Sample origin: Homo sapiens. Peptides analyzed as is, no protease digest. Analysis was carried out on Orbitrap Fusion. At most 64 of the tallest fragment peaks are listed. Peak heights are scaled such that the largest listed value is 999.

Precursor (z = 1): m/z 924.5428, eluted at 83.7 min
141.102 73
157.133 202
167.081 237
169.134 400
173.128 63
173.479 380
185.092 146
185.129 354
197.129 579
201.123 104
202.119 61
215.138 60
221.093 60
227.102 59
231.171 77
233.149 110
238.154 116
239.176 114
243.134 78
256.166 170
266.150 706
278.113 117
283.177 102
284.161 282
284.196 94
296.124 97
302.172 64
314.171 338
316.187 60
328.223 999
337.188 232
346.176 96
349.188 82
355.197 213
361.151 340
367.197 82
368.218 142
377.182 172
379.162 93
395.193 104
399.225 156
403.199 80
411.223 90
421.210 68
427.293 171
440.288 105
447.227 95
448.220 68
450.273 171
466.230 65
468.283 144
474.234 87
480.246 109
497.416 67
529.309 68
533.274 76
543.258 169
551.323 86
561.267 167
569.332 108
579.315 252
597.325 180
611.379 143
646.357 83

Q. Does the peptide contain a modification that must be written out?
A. No, nothing to report.

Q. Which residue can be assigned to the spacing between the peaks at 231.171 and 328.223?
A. Subtraction gives 97.052, which matches the residue mass of proline (P) (97.053).

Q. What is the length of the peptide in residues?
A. The peptide is 9 residues long.

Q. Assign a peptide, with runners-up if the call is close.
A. ALEPSVPVL - firm, 99%

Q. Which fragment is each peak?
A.
mz,ion
231.17,y2
328.22,y3
427.29,y4
611.38,y6
185.13,b2
314.17,b3
411.22,b4
597.33,b6
480.25,b5-H2O
579.32,b6-H2O
157.13,a2
569.33,a6
266.15,int(PSV-H2O)
284.16,int(PSV)

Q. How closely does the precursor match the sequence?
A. Using the theoretical m/z of 924.5401, one obtains an error of +3.0 ppm.

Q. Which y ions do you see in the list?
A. y2, y3, y4 and y6.

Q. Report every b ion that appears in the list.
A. b2, b3, b4 and b6.

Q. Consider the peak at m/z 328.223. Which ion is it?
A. Assignment for m/z 328.223: y3, i.e. the last 3 residues (PVL), charge 1+.